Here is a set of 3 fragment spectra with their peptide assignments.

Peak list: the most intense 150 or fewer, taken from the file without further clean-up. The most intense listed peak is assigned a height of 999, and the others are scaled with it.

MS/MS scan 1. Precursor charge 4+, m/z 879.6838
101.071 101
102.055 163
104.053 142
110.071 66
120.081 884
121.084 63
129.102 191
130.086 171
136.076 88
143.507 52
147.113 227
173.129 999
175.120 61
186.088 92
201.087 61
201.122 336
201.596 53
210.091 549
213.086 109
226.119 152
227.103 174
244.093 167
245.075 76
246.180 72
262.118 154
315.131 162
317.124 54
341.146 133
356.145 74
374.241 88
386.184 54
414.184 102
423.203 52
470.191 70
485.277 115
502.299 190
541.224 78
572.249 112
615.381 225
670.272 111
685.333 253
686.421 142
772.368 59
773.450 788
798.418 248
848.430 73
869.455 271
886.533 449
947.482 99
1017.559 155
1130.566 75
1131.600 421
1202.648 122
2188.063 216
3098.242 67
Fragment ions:
y_1: 147.113
y_2: 246.180
y_3: 374.241
y_4: 502.299
y_5: 615.381
y_6: 686.421
y_7: 773.450
y_8: 886.533
y_9: 1017.559
y_10: 1131.600
y_11: 1202.648
b_2: 201.122
b_8: 772.368
y_1-H2O: 129.102
y_1-NH3: 130.086
y_4-NH3: 485.277
a_2: 173.129
QG internal: 186.088
EA internal: 201.087
PD internal: 213.086
PQ internal: 226.119
DQ internal: 244.093
FN internal: 262.118
EAN internal: 315.131
QGM internal: 317.124
PDQ internal: 341.146
PDQEA internal: 541.224
PQGMSA internal: 572.249
Q immonium: 101.071
E immonium: 102.055
M immonium: 104.053
F immonium: 120.081
F immonium isotope: 121.084
Call: TVPQGMSALLAFNPDQEAEANEANMLSAIQQVK
Estimated probability: 90%
Mass error: -0.3 ppm; Intensity explained: 72%

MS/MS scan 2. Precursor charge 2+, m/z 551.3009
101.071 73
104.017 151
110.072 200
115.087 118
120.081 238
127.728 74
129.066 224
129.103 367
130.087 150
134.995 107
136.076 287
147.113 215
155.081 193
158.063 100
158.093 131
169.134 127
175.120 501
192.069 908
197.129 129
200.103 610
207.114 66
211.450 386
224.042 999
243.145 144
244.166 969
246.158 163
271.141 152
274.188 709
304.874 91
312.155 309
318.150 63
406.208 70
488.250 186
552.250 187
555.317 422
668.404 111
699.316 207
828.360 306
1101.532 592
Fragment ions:
y_1: 147.113
y_2: 244.166
y_5: 555.317
y_6: 668.404
b_2: 129.066
b_3: 200.103
b_4: 271.141
y_1-H2O: 129.103
y_1-NH3: 130.087
a_2: 101.071
a_4: 243.145
PVD internal: 312.155
Y immonium: 136.076
Call: AGAAYLPVDPK
Estimated probability: 99%
Mass error: +0.6 ppm; Intensity explained: 37%

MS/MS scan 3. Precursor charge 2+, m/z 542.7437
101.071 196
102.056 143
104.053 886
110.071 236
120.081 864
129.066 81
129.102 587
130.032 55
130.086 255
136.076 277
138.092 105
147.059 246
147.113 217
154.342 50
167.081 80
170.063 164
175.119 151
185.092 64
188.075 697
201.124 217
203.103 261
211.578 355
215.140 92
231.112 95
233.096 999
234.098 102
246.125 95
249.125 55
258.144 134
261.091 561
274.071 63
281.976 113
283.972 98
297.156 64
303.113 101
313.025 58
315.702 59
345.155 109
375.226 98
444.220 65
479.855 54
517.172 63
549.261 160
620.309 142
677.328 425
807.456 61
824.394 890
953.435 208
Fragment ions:
y_1: 147.113
y_3: 375.226
y_4: 549.261
y_5: 620.309
y_6: 677.328
y_7: 824.394
y_8: 953.435
b_2: 261.091
y_1-H2O: 129.102
y_1-NH3: 130.086
y_2-H2O: 258.144
a_2: 233.096
GA-CO internal: 101.071
GA internal: 129.066
GAC[+71.0371] internal: 303.113
E immonium: 102.056
M immonium: 104.053
F immonium: 120.081
a_2 isotope: 234.098
Call: MEFGAC[+71.0371]VEK
Estimated probability: 90%

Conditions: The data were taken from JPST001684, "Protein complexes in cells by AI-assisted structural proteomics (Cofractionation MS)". Sample species: Bacillus subtilis subsp. subtilis str. 168. enzyme=trypsin. Data acquired on Q Exactive.